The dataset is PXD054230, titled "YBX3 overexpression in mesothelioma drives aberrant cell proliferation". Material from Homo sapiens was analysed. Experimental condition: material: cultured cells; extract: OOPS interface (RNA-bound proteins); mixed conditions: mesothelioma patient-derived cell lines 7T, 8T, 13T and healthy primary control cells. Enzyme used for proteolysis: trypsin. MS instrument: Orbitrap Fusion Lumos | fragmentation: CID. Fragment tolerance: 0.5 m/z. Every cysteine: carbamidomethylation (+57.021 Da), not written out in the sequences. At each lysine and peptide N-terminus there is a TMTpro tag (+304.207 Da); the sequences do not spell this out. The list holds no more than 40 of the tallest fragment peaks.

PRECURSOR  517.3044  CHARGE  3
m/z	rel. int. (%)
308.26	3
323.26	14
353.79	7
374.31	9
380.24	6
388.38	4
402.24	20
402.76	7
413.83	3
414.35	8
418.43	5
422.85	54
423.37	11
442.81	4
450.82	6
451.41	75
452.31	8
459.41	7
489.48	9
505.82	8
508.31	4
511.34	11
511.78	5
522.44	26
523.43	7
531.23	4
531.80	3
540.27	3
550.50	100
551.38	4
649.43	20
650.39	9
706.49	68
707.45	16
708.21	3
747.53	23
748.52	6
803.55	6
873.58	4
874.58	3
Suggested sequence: IACGPPQAK (very high)
Chemical formula: C56[13C]14H118N14[15N]4O18S
Error: -1.9 ppm
Intensity explained: 81%
Cleavages seen: 8 of 8
Species: Homo sapiens
Measured neutral mass: 1548.891 Da
Order not shown by the fragments: none
Ions assigned: 451.41 -> y1 +K, 522.44 -> y2 +A, 747.53 -> y4 +PQ, 374.31 -> y4²⁺, 422.85 -> y5²⁺ +P, 418.43 -> b1 +I, 489.48 -> b2 +A, 649.43 -> b3 +C, 706.49 -> b4 +G, 353.79 -> b4²⁺, 803.55 -> b5 +P, 402.24 -> b5²⁺, 450.82 -> b6²⁺ +P, 550.50 -> b8²⁺ +QA, 505.82 -> b7-H2O²⁺, 511.34 -> parent-H2O³⁺, 452.31 -> y1 M+1, 523.43 -> y2 M+1, 707.45 -> b4 M+1, 748.52 -> y4 M+1